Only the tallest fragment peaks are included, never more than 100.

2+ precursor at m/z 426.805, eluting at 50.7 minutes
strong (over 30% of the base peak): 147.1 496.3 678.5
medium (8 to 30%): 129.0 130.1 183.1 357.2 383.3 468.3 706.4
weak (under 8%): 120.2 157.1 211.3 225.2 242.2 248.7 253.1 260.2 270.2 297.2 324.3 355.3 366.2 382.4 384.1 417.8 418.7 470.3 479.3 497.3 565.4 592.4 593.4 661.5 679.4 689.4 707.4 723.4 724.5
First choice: RLLLPLK (very strong, 99%)
PTMs: none | Calculated monoisotopic mass: 851.5957 Da | Intensity explained: 88% | Bonds covered: 5 of 6 | Protein: Uncharacterized protein (SPN3US_0215, G5DEV8) | Residues: 91-97 | Species: Salmonella phage | Observed mass: 851.595 Da | Stretches of unproven order: R1-L2
What each peak is: a1 or y1-H2O 129.0; y1-NH3 130.1; y1 147.1; b2-NH3 253.1; y2 260.2; b2 270.2; a3 355.3; y3 357.2; b3-NH3 366.2; b3 383.3; b3 M+1 384.1; a4 468.3; y4 470.3; b4-NH3 479.3; b4 496.3; b4 M+1 497.3; b5 593.4; a6 or y6-H2O 678.5; b6-NH3 689.4; b6 706.4; b6 M+1 707.4

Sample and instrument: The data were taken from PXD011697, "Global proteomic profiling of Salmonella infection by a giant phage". This one is from Salmonella phage SPN3US. The digestion used trypsin. The peptides were measured on Orbitrap Fusion Lumos. Low-resolution MS/MS; allow 0.5 m/z on fragment masses.